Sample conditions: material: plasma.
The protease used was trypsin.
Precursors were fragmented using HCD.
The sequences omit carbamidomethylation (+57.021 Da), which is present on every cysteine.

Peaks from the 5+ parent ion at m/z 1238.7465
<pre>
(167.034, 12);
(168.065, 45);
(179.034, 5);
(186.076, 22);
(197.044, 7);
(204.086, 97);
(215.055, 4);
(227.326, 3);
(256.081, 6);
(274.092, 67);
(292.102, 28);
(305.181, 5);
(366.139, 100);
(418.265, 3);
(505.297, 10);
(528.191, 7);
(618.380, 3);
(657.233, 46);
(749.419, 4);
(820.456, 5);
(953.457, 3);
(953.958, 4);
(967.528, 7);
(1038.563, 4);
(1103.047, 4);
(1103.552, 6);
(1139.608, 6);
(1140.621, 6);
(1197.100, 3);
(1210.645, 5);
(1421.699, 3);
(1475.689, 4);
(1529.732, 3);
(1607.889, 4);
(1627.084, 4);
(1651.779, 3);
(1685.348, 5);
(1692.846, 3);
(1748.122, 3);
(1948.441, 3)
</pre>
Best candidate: unidentified